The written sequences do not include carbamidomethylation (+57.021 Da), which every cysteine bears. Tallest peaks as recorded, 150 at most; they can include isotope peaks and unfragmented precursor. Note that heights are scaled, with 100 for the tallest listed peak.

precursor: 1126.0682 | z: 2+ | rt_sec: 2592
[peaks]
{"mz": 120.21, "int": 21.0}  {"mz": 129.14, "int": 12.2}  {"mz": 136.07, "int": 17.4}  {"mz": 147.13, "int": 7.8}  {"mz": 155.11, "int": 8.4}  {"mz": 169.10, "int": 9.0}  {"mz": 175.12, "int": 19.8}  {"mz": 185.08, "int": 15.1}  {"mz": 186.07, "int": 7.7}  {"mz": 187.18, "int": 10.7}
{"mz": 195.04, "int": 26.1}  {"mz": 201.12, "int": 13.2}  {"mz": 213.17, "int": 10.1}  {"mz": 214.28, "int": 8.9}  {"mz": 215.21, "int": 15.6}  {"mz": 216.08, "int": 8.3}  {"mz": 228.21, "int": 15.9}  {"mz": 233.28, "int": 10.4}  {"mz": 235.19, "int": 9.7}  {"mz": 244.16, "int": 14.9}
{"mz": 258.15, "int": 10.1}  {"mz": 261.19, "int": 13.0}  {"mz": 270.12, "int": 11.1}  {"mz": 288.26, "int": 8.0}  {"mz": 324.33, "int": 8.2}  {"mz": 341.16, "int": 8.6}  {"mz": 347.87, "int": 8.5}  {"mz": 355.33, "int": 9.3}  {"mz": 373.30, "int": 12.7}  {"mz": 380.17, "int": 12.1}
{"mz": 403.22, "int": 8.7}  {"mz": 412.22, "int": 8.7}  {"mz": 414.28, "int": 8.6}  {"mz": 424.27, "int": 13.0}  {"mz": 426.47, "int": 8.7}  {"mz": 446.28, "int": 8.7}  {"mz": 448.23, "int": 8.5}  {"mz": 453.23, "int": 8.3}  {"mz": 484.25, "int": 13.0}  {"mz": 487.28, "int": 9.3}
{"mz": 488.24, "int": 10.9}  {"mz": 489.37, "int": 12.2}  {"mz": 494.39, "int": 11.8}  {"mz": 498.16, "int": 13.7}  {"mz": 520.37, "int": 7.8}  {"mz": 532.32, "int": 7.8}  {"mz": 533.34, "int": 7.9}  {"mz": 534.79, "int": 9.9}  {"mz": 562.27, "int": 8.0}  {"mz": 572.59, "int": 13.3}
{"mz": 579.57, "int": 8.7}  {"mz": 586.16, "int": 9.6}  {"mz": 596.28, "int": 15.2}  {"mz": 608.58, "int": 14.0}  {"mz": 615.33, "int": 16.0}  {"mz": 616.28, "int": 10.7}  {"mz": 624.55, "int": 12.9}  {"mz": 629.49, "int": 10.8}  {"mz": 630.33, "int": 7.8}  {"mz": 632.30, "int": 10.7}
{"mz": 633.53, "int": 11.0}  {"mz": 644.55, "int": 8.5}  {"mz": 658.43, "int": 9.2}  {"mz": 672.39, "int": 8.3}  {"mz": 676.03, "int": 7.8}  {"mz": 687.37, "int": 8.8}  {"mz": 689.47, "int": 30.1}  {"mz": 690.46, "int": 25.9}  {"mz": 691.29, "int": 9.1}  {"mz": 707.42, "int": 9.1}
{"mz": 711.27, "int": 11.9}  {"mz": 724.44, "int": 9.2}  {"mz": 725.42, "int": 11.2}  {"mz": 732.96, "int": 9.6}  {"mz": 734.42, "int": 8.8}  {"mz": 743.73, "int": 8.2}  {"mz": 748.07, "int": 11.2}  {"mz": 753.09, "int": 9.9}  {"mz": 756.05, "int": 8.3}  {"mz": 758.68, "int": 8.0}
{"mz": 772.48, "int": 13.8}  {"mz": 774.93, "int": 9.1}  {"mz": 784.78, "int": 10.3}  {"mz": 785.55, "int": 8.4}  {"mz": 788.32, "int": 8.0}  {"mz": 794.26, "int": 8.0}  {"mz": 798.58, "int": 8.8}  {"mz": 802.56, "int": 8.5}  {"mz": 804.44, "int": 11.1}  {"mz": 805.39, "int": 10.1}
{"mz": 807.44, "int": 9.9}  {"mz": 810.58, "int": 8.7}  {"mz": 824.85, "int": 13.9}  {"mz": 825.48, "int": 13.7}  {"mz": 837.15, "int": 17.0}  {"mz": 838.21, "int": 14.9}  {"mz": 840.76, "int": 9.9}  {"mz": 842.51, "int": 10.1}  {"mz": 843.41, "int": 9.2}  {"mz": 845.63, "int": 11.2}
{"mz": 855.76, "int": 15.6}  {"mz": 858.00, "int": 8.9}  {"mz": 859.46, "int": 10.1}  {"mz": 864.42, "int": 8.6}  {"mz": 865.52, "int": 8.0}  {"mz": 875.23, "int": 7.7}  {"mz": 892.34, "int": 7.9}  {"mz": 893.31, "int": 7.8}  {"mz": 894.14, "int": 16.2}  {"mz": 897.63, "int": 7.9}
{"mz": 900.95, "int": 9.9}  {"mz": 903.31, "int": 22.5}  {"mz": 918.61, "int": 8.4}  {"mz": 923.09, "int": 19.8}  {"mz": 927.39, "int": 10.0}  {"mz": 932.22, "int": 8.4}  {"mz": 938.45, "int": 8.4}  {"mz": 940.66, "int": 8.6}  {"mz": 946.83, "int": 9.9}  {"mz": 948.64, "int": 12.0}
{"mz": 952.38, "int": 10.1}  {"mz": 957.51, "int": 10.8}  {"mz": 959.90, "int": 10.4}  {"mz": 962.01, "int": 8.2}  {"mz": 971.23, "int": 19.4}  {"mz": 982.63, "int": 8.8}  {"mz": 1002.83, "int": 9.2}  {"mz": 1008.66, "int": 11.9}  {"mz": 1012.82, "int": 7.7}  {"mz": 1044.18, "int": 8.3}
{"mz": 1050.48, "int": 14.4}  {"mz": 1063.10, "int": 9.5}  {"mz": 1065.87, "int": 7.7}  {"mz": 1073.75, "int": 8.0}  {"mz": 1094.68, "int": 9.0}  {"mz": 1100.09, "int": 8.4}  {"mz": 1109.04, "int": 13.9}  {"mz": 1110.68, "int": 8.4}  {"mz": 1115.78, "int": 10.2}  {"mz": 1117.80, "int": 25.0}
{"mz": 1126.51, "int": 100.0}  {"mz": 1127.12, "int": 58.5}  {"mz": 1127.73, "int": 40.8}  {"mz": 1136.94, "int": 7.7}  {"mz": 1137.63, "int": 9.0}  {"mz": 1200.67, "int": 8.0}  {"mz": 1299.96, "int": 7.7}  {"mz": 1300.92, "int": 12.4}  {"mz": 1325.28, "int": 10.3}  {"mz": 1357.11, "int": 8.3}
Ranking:
1. HGTQGNEIDLALVVDGLQSER	99%
Modified residues: none | Theoretical neutral mass: 2250.1240 Da | Precursor mass error: -1.0 ppm | Backbone bonds with an ion: 10 of 20 | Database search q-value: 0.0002 | Order not shown by the fragments: H1-G2, T3-Q4, G5-I8, L10-A11, L12-V13, L17-E20
Fragment assignments:
ion	m/z
y1	175.12
y5	632.30
y6	689.47
y7	804.44
y8	903.31
y10	1115.78
b2	195.04
b4	424.27
b8	837.15
b9	952.38
a5	453.23
b7 or b14^2	724.44

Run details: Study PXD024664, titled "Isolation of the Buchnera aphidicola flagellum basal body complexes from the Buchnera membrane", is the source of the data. Sample from Buchnera aphidicola str. APS (Acyrthosiphon pisum). Recorded for this sample: strain: APS (symbiont of Acyrthosiphon pisum); material: Buchnera cells isolated from pea aphids; host: Acyrthosiphon pisum line LSR1, 4th instar. The protease used was trypsin. The instrument was Orbitrap Fusion. Low-resolution MS/MS; allow 0.5 m/z on fragment masses.